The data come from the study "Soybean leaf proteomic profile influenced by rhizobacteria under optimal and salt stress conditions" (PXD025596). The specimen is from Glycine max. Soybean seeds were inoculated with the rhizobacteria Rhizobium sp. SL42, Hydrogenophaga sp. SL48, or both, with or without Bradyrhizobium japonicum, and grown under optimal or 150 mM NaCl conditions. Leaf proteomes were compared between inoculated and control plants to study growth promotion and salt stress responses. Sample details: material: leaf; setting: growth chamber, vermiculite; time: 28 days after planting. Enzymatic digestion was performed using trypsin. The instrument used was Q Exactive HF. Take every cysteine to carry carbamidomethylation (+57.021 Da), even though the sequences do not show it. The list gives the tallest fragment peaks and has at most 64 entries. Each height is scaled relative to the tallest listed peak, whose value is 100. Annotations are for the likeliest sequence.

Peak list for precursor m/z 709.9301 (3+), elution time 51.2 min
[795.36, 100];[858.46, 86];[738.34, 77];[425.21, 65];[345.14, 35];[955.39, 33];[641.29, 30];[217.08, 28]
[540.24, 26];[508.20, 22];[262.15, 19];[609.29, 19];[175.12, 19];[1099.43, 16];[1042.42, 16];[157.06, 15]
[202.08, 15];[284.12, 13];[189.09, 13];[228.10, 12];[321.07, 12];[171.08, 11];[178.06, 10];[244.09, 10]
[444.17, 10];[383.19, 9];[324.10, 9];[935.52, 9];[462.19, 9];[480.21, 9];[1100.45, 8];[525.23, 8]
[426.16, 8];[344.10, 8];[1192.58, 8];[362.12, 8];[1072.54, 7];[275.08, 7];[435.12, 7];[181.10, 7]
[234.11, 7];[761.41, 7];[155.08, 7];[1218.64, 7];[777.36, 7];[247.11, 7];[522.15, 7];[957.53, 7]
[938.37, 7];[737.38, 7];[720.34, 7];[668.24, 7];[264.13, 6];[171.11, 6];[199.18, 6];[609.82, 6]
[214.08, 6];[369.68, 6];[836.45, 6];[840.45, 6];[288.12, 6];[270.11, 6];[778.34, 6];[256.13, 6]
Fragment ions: 795.36 y7 | 738.34 y6 | 425.21 y3 | 345.14 b3 | 955.39 y8 | 641.29 y5 | 217.08 b2 | 540.24 y4 | 508.20 b4 | 262.15 y2 | 175.12 y1 | 1042.42 y9 | 202.08 int. NS | 189.09 a2 | 321.07 int. CC | 244.09 int. DQ | 324.10 int. YC | 480.21 a4 | 344.10 int. CNS-H2O | 362.12 int. CNS | 275.08 int. CN | 155.08 int. GP | 777.36 y7-H2O | 938.37 y8-NH3 | 720.34 y6-H2O | 668.24 b5 | 369.68 y6^2+ | 778.34 y7-NH3 | 256.13 int. GPT
Top candidate: TDQYCCNSGSCGPTDYSR
Conf.: near certain
Elemental formula: C82H122N26O35S3
Backbone bonds with an ion: 13 of 17
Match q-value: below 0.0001